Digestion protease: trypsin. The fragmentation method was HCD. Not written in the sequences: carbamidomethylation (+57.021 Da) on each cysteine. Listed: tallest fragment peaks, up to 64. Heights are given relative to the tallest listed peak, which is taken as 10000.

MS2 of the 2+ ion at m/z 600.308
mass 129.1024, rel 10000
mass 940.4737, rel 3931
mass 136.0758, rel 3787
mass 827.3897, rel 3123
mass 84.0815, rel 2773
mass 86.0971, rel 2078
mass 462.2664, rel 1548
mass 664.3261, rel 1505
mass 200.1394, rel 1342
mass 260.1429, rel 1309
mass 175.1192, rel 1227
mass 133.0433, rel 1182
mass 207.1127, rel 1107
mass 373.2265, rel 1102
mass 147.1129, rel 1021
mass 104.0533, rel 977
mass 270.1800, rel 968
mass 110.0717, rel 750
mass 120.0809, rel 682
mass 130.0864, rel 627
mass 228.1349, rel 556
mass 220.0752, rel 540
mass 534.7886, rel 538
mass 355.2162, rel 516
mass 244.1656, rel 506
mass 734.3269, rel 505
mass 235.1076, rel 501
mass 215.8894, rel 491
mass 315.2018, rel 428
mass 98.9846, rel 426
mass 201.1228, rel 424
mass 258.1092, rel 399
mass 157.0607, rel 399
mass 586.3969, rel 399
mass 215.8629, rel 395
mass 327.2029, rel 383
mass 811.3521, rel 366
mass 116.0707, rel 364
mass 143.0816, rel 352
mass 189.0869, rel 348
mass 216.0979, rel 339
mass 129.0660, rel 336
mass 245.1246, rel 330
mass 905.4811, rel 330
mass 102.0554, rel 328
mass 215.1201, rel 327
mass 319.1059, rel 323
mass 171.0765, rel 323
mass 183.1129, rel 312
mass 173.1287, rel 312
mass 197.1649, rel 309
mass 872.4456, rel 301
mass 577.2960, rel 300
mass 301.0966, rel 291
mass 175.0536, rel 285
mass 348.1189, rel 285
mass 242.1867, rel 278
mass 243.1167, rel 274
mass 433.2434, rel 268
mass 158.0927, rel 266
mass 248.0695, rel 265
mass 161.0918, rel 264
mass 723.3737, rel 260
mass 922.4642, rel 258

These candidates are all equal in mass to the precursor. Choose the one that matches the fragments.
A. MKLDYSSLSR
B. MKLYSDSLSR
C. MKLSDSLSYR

MKLYSDSLSR, candidate B. Number of matched b and y ions: 7 for A, 9 for B and 6 for C.

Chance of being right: 0.99
Peak identities: 84.0815 [Imm-K-NH3] | 86.0971 [Imm-L/I] | 104.0533 [Imm-M] | 136.0758 [Imm-Y] | 158.0927 [y1-NH3] | 173.1287 [SL-CO internal] | 175.1192 [y1] | 183.1129 [SL-H2O internal] | 201.1228 [SL internal] | 242.1867 [KL internal] | 243.1167 [b2-NH3] | 245.1246 [y2-NH3] | 260.1429 [b2] | 355.2162 [b3-H2O] | 373.2265 [b3] | 462.2664 [y4] | 534.7886 [y9++] | 577.2960 [y5] | 664.3261 [y6] | 827.3897 [y7] | 922.4642 [y8-H2O] | 940.4737 [y8]